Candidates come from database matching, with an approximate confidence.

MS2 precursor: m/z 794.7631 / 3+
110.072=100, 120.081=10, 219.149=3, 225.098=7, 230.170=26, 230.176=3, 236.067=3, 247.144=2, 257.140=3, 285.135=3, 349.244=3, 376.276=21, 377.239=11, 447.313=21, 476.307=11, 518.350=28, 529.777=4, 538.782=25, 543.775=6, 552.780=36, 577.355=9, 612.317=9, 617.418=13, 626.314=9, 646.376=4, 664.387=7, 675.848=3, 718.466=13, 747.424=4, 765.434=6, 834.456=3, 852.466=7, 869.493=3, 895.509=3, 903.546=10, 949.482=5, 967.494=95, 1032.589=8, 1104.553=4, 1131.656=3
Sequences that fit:
#1 (tmt)-FVTSTSDHFVEGQTVAAK(tmt) (99%)
PTMs: a TMT 6/10/11-plex tag on the N-terminus and a TMT 6/10/11-plex tag on K18
Monoisotopic mass: 2381.2633 Da
Bonds covered: 16 of 17
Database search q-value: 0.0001
From protein: Protein RRP5 homolog (PDCD11, Q14690)
Taxon: Homo sapiens
Neutral mass: 2381.267 Da
What each peak is:
376.276,y1
447.313,y2
518.350,y3
617.418,y4
718.466,y5
903.546,y7
1032.589,y8
1131.656,y9
377.239,b1
476.307,b2
577.355,b3
664.387,b4
765.434,b5
852.466,b6
967.494,b7
1104.553,b8
552.780,b8(2+)
626.314,b9(2+)
675.848,b10(2+)
646.376,b4-H2O
747.424,b5-H2O
834.456,b6-H2O
949.482,b7-H2O
543.775,b8-H2O(2+)
349.244,a1
219.149,internal-FV-CO
247.144,internal-FV
257.140,internal-HF-CO
285.135,internal-HF
110.072,imm. H
120.081,imm. F
230.170,whole tag

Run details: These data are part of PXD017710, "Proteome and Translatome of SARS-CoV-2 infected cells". Sample from Homo sapiens. The sample: run type: fraction series; material: cells; fraction: 8. Protein cleavage by trypsin. The mass spectrometer used was Q Exactive HF, with HCD as the fragmentation method.